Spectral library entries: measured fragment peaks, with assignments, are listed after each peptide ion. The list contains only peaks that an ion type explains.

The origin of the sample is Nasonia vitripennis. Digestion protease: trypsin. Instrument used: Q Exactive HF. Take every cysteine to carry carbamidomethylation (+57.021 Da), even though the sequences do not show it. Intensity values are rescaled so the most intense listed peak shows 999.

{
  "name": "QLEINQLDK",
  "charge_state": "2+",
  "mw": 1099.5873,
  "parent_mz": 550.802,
  "peak_list": [[84.045,144,"Imm-E-H2O"],[84.081,383,"Imm-K-NH3"],[86.097,999,"Imm-L/I"],[101.071,134,"a1"],[102.055,245,"Imm-E"],[129.102,492,"y1-H2O"],[130.086,192,"y1-NH3"],[147.113,344,"y1"],[214.155,276,"a2"],[224.139,144,"b2-H2O"],[225.123,249,"b2-NH3"],[242.149,168,"b2"],[243.108,80,"int. NQ"],[262.139,200,"y2"],[353.181,40,"b3-H2O"],[354.167,133,"b3-NH3"],[356.192,82,"int. INQ"],[375.223,118,"y3"],[486.257,43,"y4-NH3"],[541.794,705,"precursor-H2O^2"],[600.299,88,"y5-NH3"],[617.325,379,"y5"],[708.363,99,"b6-H2O"],[709.353,78,"b6-NH3"],[730.409,246,"y6"],[841.443,76,"y7-H2O"],[859.453,357,"y7"]]
}
Estimated confidence: secure, 99%